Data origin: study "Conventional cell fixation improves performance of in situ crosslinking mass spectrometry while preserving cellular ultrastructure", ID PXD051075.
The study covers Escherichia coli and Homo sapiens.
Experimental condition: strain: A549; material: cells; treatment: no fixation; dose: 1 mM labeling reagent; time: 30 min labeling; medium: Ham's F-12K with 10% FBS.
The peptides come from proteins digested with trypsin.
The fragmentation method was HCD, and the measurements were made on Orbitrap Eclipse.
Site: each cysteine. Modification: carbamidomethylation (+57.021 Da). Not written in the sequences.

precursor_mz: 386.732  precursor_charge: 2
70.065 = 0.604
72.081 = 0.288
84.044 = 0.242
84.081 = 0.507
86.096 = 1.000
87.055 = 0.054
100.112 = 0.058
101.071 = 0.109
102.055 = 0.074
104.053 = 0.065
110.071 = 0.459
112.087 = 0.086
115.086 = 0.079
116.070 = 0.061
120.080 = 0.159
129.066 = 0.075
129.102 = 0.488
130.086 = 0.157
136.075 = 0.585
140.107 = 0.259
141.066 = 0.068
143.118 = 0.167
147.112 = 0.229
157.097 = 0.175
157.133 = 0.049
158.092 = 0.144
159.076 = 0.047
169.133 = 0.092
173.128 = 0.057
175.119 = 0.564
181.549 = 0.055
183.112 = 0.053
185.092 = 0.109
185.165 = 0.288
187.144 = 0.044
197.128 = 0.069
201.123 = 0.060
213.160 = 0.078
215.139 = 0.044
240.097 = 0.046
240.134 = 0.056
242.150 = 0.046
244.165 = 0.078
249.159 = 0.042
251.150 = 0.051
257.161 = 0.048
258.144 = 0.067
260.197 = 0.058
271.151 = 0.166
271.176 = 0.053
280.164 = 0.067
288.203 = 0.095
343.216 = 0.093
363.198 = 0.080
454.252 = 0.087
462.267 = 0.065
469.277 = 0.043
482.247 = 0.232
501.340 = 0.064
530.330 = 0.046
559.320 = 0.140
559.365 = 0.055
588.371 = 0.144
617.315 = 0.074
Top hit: SPSLGK(prop)K
Chance of being right: 45%
Alternatives: SPSLQLK (15%)
Observed mass: 771.449 Da
Peak assignments under the best match: Imm-L/I = 86.096 | Imm-P = 70.065 | Imm-K-NH3 = 84.081 | y1-H2O = 129.102 | y1 = 147.112 | a2 = 157.097 | y1-NH3 = 130.086 | y5 = 588.371 | b2 = 185.092 | y6^2+ = 343.216 | internal SLG = 258.144 | y4 = 501.340 | internal SLG-H2O = 240.134